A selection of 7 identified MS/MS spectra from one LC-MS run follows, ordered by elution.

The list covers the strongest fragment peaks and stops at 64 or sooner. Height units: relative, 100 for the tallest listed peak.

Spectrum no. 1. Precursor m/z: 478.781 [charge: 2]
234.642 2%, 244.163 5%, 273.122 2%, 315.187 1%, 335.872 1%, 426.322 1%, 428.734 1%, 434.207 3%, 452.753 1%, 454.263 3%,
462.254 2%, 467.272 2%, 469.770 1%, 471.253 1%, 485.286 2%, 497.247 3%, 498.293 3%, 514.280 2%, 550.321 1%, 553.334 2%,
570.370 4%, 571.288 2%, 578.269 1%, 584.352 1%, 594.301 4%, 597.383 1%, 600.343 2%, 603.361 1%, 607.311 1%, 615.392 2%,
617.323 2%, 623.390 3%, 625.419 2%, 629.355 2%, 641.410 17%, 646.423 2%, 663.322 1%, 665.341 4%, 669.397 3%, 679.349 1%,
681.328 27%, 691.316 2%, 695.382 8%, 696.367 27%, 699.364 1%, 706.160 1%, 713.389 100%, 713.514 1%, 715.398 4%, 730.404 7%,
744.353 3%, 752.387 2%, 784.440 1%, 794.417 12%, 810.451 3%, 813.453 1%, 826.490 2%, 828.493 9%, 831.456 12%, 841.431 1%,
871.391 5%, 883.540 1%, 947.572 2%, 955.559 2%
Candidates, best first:
#1 QSLRLDPK (fairly confident)
PTMs: none
Protein: Very-long-chain enoyl-CoA reductase (TECR, Q9NZ01)
Protein's organism: Homo sapiens
Measured neutral mass: 955.547 Da
Annotation:
234.642 2% none, 244.163 5% y2, 273.122 2% none, 315.187 1% none, 335.872 1% none, 426.322 1% none, 428.734 1% none, 434.207 3% none, 452.753 1% none, 454.263 3% y4-H2O,
462.254 2% none, 467.272 2% b4-H2O, 469.770 1% precursor-H2O²⁺, 471.253 1% none, 485.286 2% b4, 497.247 3% none, 498.293 3% none, 514.280 2% none, 550.321 1% none, 553.334 2% none,
570.370 4% none, 571.288 2% none, 578.269 1% none, 584.352 1% none, 594.301 4% none, 597.383 1% none, 600.343 2% none, 603.361 1% none, 607.311 1% none, 615.392 2% none,
617.323 2% none, 623.390 3% none, 625.419 2% none, 629.355 2% none, 641.410 17% none, 646.423 2% none, 663.322 1% none, 665.341 4% none, 669.397 3% none, 679.349 1% none,
681.328 27% none, 691.316 2% none, 695.382 8% b6-H2O, 696.367 27% b6-NH3, 699.364 1% none, 706.160 1% none, 713.389 100% b6, 713.514 1% none, 715.398 4% none, 730.404 7% none,
744.353 3% none, 752.387 2% none, 784.440 1% none, 794.417 12% none, 810.451 3% b7, 813.453 1% none, 826.490 2% none, 828.493 9% y7, 831.456 12% none, 841.431 1% none,
871.391 5% none, 883.540 1% none, 947.572 2% none, 955.559 2% none

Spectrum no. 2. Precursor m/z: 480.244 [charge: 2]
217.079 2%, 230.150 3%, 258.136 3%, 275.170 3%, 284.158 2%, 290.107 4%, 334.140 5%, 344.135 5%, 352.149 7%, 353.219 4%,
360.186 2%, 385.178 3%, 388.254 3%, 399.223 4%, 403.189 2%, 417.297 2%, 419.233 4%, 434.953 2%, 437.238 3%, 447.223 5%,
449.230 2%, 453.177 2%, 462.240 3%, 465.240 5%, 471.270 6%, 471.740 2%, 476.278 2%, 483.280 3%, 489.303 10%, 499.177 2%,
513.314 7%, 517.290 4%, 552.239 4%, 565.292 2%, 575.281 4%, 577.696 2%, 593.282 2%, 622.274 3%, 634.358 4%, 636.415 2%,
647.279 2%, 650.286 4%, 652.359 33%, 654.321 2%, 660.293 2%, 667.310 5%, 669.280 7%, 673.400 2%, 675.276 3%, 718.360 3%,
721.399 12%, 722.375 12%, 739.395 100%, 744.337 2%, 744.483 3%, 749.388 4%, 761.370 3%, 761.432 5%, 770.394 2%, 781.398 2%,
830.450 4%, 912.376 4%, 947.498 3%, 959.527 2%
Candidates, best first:
#1 GYSYTLQK (confident)
PTMs: none
Protein: Periplakin (PPL, O60437)
Protein's organism: Homo sapiens
Measured neutral mass: 958.473 Da
Annotation:
217.079 2% none, 230.150 3% none, 258.136 3% none, 275.170 3% y2, 284.158 2% none, 290.107 4% none, 334.140 5% int(SYT-H2O), 344.135 5% none, 352.149 7% int(SYT), 353.219 4% none,
360.186 2% none, 385.178 3% none, 388.254 3% y3, 399.223 4% none, 403.189 2% none, 417.297 2% none, 419.233 4% none, 434.953 2% none, 437.238 3% none, 447.223 5% none,
449.230 2% none, 453.177 2% b4-H2O, 462.240 3% none, 465.240 5% none, 471.270 6% none, 471.740 2% none, 476.278 2% none, 483.280 3% none, 489.303 10% y4, 499.177 2% none,
513.314 7% none, 517.290 4% none, 552.239 4% none, 565.292 2% none, 575.281 4% none, 577.696 2% none, 593.282 2% none, 622.274 3% none, 634.358 4% y5-H2O, 636.415 2% none,
647.279 2% none, 650.286 4% none, 652.359 33% y5, 654.321 2% none, 660.293 2% none, 667.310 5% b6-H2O, 669.280 7% none, 673.400 2% none, 675.276 3% none, 718.360 3% none,
721.399 12% none, 722.375 12% y6-NH3, 739.395 100% y6, 744.337 2% none, 744.483 3% none, 749.388 4% none, 761.370 3% none, 761.432 5% none, 770.394 2% none, 781.398 2% none,
830.450 4% none, 912.376 4% none, 947.498 3% none, 959.527 2% none

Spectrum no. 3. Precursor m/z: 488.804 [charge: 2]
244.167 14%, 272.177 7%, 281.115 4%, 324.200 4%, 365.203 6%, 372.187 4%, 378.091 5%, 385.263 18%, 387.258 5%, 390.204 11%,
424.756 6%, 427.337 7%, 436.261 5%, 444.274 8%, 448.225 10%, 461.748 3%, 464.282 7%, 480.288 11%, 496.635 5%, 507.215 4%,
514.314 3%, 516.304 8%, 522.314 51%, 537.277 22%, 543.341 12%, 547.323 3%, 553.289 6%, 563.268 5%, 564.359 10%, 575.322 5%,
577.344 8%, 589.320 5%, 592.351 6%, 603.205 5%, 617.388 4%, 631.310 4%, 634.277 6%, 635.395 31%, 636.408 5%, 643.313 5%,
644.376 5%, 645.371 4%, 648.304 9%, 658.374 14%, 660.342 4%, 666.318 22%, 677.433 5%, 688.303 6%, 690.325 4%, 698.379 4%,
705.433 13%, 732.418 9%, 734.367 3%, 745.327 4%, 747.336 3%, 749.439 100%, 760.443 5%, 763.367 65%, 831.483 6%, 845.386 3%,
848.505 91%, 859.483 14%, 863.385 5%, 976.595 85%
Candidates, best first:
#1 KVNLHLPR (confident)
PTMs: none
Protein: Serpin B13 (SERPINB13, Q9UIV8)
Protein's organism: Homo sapiens
Measured neutral mass: 975.593 Da
Annotation:
244.167 14% none, 272.177 7% y2, 281.115 4% none, 324.200 4% b3-H2O, 365.203 6% none, 372.187 4% none, 378.091 5% none, 385.263 18% y3, 387.258 5% none, 390.204 11% none,
424.756 6% y7²⁺, 427.337 7% none, 436.261 5% none, 444.274 8% none, 448.225 10% none, 461.748 3% none, 464.282 7% none, 480.288 11% precursor-NH3²⁺, 496.635 5% none, 507.215 4% none,
514.314 3% none, 516.304 8% none, 522.314 51% y4, 537.277 22% none, 543.341 12% none, 547.323 3% none, 553.289 6% none, 563.268 5% none, 564.359 10% a5, 575.322 5% b5-NH3,
577.344 8% none, 589.320 5% none, 592.351 6% b5, 603.205 5% none, 617.388 4% none, 631.310 4% none, 634.277 6% none, 635.395 31% y5, 636.408 5% none, 643.313 5% none,
644.376 5% none, 645.371 4% none, 648.304 9% none, 658.374 14% none, 660.342 4% none, 666.318 22% none, 677.433 5% none, 688.303 6% none, 690.325 4% none, 698.379 4% none,
705.433 13% b6, 732.418 9% y6-NH3, 734.367 3% none, 745.327 4% none, 747.336 3% none, 749.439 100% y6, 760.443 5% none, 763.367 65% none, 831.483 6% y7-NH3, 845.386 3% none,
848.505 91% y7, 859.483 14% none, 863.385 5% none, 976.595 85% precursor

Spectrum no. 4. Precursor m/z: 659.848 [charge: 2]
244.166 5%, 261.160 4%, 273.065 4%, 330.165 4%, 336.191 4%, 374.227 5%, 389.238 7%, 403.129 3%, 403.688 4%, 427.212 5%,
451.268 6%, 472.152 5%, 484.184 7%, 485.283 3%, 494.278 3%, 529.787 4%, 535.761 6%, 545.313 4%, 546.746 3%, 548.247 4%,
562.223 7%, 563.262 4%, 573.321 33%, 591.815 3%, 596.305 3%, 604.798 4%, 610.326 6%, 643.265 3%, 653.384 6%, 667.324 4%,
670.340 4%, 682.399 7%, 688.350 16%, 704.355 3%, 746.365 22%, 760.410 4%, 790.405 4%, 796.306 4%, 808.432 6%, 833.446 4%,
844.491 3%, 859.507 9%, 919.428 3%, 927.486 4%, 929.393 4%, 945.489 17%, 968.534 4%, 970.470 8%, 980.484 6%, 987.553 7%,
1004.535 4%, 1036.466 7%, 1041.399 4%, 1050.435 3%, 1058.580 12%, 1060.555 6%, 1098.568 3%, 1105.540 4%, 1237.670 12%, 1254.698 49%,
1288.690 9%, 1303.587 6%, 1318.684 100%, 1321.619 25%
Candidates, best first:
#1 M(ox)LIEKDPSLEK (confident)
PTMs: oxidation on M1
Protein: Periphilin-1 (PPHLN1, Q8NEY8)
Protein's organism: Homo sapiens
Measured neutral mass: 1317.681 Da
Annotation:
244.166 5% none, 261.160 4% none, 273.065 4% none, 330.165 4% int(SLE), 336.191 4% none, 374.227 5% none, 389.238 7% y3, 403.129 3% none, 403.688 4% none, 427.212 5% none,
451.268 6% none, 472.152 5% none, 484.184 7% none, 485.283 3% none, 494.278 3% none, 529.787 4% y9²⁺, 535.761 6% none, 545.313 4% none, 546.746 3% none, 548.247 4% none,
562.223 7% none, 563.262 4% none, 573.321 33% y5, 591.815 3% none, 596.305 3% none, 604.798 4% none, 610.326 6% none, 643.265 3% none, 653.384 6% none, 667.324 4% none,
670.340 4% y6-H2O, 682.399 7% none, 688.350 16% y6, 704.355 3% none, 746.365 22% b6, 760.410 4% none, 790.405 4% none, 796.306 4% none, 808.432 6% none, 833.446 4% none,
844.491 3% none, 859.507 9% none, 919.428 3% none, 927.486 4% y8-H2O, 929.393 4% none, 945.489 17% y8, 968.534 4% none, 970.470 8% none, 980.484 6% none, 987.553 7% none,
1004.535 4% none, 1036.466 7% none, 1041.399 4% none, 1050.435 3% none, 1058.580 12% y9, 1060.555 6% none, 1098.568 3% none, 1105.540 4% none, 1237.670 12% none, 1254.698 49% none,
1288.690 9% none, 1303.587 6% none, 1318.684 100% precursor, 1321.619 25% none

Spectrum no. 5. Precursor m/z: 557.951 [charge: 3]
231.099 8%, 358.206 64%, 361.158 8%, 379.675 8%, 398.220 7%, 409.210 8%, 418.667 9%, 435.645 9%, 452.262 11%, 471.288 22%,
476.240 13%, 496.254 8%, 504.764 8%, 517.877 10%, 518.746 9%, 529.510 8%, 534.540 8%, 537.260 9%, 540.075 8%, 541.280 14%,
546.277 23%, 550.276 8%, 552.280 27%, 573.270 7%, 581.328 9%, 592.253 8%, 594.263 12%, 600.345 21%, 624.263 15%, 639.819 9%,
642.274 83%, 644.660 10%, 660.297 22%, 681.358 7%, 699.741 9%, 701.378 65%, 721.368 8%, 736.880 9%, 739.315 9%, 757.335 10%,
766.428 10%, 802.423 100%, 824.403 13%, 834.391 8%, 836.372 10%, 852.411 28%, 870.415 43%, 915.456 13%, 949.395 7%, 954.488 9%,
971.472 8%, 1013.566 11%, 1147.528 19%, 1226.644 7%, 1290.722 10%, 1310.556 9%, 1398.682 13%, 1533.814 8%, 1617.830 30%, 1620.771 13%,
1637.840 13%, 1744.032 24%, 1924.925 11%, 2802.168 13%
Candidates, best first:
#1 EAEKDSPLTTEIPNK (fairly confident)
PTMs: none
Protein: Uncharacterized protein C6orf132 (C6orf132, Q5T0Z8)
Protein's organism: Homo sapiens
Measured neutral mass: 1670.831 Da
Annotation:
231.099 8% none, 358.206 64% y3, 361.158 8% none, 379.675 8% none, 398.220 7% none, 409.210 8% none, 418.667 9% none, 435.645 9% none, 452.262 11% none, 471.288 22% y4,
476.240 13% none, 496.254 8% none, 504.764 8% none, 517.877 10% none, 518.746 9% none, 529.510 8% none, 534.540 8% none, 537.260 9% none, 540.075 8% none, 541.280 14% none,
546.277 23% none, 550.276 8% none, 552.280 27% precursor-NH3³⁺, 573.270 7% none, 581.328 9% none, 592.253 8% none, 594.263 12% none, 600.345 21% none, 624.263 15% none, 639.819 9% none,
642.274 83% b6-H2O, 644.660 10% none, 660.297 22% none, 681.358 7% none, 699.741 9% none, 701.378 65% y6, 721.368 8% none, 736.880 9% none, 739.315 9% b7-H2O, 757.335 10% b7,
766.428 10% none, 802.423 100% y7, 824.403 13% none, 834.391 8% none, 836.372 10% none, 852.411 28% b8-H2O, 870.415 43% b8, 915.456 13% none, 949.395 7% none, 954.488 9% none,
971.472 8% b9, 1013.566 11% none, 1147.528 19% none, 1226.644 7% none, 1290.722 10% none, 1310.556 9% none, 1398.682 13% none, 1533.814 8% none, 1617.830 30% none, 1620.771 13% none,
1637.840 13% none, 1744.032 24% none, 1924.925 11% none, 2802.168 13% none

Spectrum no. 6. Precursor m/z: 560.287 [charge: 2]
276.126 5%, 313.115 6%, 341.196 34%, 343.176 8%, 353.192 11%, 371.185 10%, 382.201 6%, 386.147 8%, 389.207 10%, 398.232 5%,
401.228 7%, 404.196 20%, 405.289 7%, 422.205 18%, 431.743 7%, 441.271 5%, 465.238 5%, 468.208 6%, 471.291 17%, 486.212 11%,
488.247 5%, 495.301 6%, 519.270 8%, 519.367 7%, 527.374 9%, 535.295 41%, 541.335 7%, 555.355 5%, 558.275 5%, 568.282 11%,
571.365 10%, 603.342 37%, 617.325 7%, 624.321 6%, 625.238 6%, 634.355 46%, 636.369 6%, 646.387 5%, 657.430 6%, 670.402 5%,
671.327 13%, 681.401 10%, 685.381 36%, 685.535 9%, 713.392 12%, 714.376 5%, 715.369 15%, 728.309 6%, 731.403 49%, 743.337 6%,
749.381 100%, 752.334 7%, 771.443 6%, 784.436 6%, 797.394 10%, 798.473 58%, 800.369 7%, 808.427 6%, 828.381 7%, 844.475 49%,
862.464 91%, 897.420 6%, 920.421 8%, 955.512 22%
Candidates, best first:
#1 (ac)-SGALDVLQM(ox)K (confident)
PTMs: acetylation on the N-terminus and oxidation on M9
Measured neutral mass: 1118.559 Da
Annotation:
276.126 5% none, 313.115 6% none, 341.196 34% none, 343.176 8% none, 353.192 11% none, 371.185 10% b4, 382.201 6% none, 386.147 8% none, 389.207 10% none, 398.232 5% none,
401.228 7% none, 404.196 20% y3-H2O, 405.289 7% none, 422.205 18% y3, 431.743 7% y7²⁺, 441.271 5% int(LDVL), 465.238 5% none, 468.208 6% b5-H2O, 471.291 17% y4-CH4SO, 486.212 11% b5,
488.247 5% int(VLQM(ox)), 495.301 6% none, 519.270 8% none, 519.367 7% none, 527.374 9% none, 535.295 41% y4, 541.335 7% none, 555.355 5% none, 558.275 5% none, 568.282 11% none,
571.365 10% none, 603.342 37% none, 617.325 7% y5-NH3, 624.321 6% none, 625.238 6% none, 634.355 46% y5, 636.369 6% none, 646.387 5% none, 657.430 6% none, 670.402 5% none,
671.327 13% none, 681.401 10% none, 685.381 36% y6-CH4SO, 685.535 9% none, 713.392 12% none, 714.376 5% none, 715.369 15% none, 728.309 6% none, 731.403 49% none, 743.337 6% none,
749.381 100% y6, 752.334 7% none, 771.443 6% none, 784.436 6% none, 797.394 10% none, 798.473 58% none, 800.369 7% none, 808.427 6% b8-H2O, 828.381 7% none, 844.475 49% none,
862.464 91% y7, 897.420 6% none, 920.421 8% none, 955.512 22% none

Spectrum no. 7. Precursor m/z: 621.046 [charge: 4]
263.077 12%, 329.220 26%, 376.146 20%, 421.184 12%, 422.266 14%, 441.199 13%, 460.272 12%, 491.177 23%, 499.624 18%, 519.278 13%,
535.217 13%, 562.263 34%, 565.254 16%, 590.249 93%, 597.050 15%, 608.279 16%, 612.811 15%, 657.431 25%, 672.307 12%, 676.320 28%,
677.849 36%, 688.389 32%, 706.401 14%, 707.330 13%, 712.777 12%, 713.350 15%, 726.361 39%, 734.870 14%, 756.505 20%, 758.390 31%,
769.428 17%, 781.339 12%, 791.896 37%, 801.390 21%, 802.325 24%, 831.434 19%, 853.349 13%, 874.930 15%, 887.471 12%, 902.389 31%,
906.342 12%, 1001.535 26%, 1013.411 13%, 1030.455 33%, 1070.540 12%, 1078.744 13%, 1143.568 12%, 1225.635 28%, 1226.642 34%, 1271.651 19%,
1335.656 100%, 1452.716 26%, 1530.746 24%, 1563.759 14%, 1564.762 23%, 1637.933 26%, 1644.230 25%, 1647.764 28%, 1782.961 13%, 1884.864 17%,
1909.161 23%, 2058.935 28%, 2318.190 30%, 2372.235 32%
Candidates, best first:
#1 M(ox)DIDVPDVEVQGPDWHLKM(ox)PK (fairly confident)
PTMs: oxidation on M1 and oxidation on M19
Protein: Neuroblast differentiation-associated protein AHNAK (AHNAK, Q09666)
Protein's organism: Homo sapiens
Measured neutral mass: 2480.155 Da
Annotation:
263.077 12% none, 329.220 26% none, 376.146 20% none, 421.184 12% none, 422.266 14% none, 441.199 13% int(PDVE), 460.272 12% none, 491.177 23% b4, 499.624 18% none, 519.278 13% none,
535.217 13% none, 562.263 34% none, 565.254 16% none, 590.249 93% b5, 597.050 15% none, 608.279 16% none, 612.811 15% y10²⁺, 657.431 25% none, 672.307 12% none, 676.320 28% none,
677.849 36% none, 688.389 32% none, 706.401 14% none, 707.330 13% none, 712.777 12% none, 713.350 15% none, 726.361 39% none, 734.870 14% none, 756.505 20% none, 758.390 31% none,
769.428 17% y6, 781.339 12% none, 791.896 37% none, 801.390 21% none, 802.325 24% b7, 831.434 19% y14-H2O²⁺, 853.349 13% none, 874.930 15% none, 887.471 12% none, 902.389 31% none,
906.342 12% none, 1001.535 26% none, 1013.411 13% none, 1030.455 33% none, 1070.540 12% y8, 1078.744 13% none, 1143.568 12% none, 1225.635 28% none, 1226.642 34% none, 1271.651 19% none,
1335.656 100% y11-NH3, 1452.716 26% none, 1530.746 24% none, 1563.759 14% y13-NH3, 1564.762 23% y13-NH3 isotope, 1637.933 26% none, 1644.230 25% none, 1647.764 28% none, 1782.961 13% none, 1884.864 17% none,
1909.161 23% none, 2058.935 28% none, 2318.190 30% none, 2372.235 32% none

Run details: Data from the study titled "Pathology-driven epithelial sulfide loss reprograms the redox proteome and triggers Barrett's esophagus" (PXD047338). Sampled organism(s): Homo sapiens. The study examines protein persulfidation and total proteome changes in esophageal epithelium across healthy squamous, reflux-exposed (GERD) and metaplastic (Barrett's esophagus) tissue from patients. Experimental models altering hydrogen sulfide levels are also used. Recorded for this sample: material: esophageal biopsy. Protease: trypsin. The data come from timsTOF Pro 2.